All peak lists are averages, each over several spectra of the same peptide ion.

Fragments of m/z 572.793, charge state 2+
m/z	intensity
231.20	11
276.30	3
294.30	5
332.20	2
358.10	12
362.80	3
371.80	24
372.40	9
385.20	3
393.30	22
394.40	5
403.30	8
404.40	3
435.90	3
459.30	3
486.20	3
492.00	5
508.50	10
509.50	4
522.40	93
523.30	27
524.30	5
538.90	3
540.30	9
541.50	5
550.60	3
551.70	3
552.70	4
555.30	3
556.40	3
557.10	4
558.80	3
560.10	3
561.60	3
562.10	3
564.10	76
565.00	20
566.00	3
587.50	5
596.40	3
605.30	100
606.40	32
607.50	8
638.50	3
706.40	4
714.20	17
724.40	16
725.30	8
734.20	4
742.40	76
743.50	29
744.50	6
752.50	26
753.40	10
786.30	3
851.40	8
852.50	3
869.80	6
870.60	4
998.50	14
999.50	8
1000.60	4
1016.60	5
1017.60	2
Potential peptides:
- Q(-17.03)YKHPDVFK (near certain, 99%)
PTMs: cyclisation to pyroglutamate on Q1
Elemental formula: C55H77N13O14
Bond coverage: 5 of 8
Protein: Flavin-containing monooxygenase 1 (Fmo1, P36365)
Location: 175-183
Organism: Rattus norvegicus
Stretches of unproven order: Q1-K3, P5-D6
Annotation: 276.30 -> y2-H2O; 294.30 -> y2; 371.80 -> y6 2+; 385.20 -> b3-H2O; 393.30 -> y3; 394.40 -> y3 isotope; 403.30 -> b3; 404.40 -> b3 isotope; 508.50 -> y8-H2O 2+ or y4; 540.30 -> b4; 564.10 -> parent-H2O 2+; 605.30 -> y5; 606.40 -> y5 isotope; 724.40 -> y6-H2O or a6; 742.40 -> y6; 743.50 -> y6 isotope; 752.50 -> b6; 753.40 -> b6 isotope; 851.40 -> b7; 998.50 -> b8; 999.50 -> b8 isotope; 1016.60 -> y8-NH3; 1017.60 -> y8-NH3 isotope

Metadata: Source species: Rattus norvegicus. These are CID spectra. Fragments were measured at unit resolution, so match them within 0.5 m/z.